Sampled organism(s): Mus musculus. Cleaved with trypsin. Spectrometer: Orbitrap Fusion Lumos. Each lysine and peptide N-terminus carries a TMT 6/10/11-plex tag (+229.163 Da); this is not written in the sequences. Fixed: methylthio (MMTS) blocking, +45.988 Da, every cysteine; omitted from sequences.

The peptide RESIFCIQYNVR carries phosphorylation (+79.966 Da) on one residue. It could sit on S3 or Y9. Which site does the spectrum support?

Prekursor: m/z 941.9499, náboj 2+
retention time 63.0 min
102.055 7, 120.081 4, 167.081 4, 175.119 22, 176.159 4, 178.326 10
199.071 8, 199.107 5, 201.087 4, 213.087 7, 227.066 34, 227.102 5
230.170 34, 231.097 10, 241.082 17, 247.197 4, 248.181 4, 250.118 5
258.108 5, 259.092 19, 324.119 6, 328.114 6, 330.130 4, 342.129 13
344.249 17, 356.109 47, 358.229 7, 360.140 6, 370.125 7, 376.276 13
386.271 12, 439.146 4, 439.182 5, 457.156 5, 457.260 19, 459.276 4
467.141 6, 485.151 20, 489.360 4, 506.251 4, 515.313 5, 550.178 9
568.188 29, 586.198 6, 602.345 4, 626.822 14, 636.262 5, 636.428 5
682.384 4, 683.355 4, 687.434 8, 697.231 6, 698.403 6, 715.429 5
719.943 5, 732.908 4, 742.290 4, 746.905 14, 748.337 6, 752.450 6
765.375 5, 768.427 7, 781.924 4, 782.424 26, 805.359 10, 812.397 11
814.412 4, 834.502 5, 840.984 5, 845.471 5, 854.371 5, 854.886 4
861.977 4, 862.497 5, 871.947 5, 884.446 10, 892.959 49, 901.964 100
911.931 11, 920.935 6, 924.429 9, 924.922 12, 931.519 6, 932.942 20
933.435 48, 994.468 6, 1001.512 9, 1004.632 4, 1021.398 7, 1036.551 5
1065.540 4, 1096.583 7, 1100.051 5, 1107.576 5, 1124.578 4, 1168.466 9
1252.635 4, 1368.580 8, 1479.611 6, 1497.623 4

The site of modification is Y9; the peptide is RESIFCIQY(ph)NVR. Evidence: b8++ at 626.822, y7 at 1021.398 and y8 at 1168.466. Fits Y9. Does not fit S3.

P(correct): 99%
Interpreted peaks: 175.119 (y1), 1021.398 (y7), 1168.466 (y8), 1368.580 (y10), 1497.623 (y11), 386.271 (b1), 515.313 (b2), 602.345 (b3), 715.429 (b4), 862.497 (b5), 506.251 (b6++), 1124.578 (b7), 1252.635 (b8), 626.822 (b8++), 748.337 (b9++), 805.359 (b10++), 854.886 (b11++), 742.290 (y5-NH3), 1479.611 (y11-H2O), 698.403 (b4-NH3), 845.471 (b5-NH3), 994.468 (b6-NH3), 687.434 (a4), 834.502 (a5), 1096.583 (a7), 892.959 (precursor-H3PO4++), 932.942 (precursor-H2O++), 933.435 (precursor-NH3++), 102.055 (Imm-E), 120.081 (Imm-F), 230.170 (whole tag)